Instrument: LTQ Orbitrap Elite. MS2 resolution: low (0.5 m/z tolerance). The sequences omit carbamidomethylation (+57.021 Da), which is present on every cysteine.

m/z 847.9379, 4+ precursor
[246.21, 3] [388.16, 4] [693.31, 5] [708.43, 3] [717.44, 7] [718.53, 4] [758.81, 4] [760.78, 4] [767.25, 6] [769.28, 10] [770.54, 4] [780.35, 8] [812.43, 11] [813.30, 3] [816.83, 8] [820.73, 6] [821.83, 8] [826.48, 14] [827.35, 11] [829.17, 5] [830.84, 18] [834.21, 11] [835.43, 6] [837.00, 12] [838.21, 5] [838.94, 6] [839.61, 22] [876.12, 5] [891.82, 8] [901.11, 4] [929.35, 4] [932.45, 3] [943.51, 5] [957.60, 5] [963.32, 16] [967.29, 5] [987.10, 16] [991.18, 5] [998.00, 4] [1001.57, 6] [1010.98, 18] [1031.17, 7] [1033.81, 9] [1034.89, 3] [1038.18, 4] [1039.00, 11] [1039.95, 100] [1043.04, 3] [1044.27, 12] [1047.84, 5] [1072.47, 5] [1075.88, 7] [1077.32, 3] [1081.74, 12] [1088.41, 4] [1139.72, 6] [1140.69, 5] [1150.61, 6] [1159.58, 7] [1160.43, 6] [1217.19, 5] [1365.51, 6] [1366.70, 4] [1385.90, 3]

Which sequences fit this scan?
CLSAAEEKYSQKEDKYEEEIKILTDKLK - 99%

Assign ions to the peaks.
388.16 y_3, 717.44 y_6, 834.21 y_20+++, 1159.58 b_19++, 891.82 b_22+++, 1044.27 b_26+++, 1081.74 b_27+++, 812.43 y_7-H2O, 246.21 a_2, 813.30 y_7-H2O isotope

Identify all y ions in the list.
y3, y6 and y20.

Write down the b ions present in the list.
b19, b22, b26 and b27.

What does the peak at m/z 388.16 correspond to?
At m/z 388.16 the ion is y_3, which denotes the last 3 residues (KLK), charge 1+.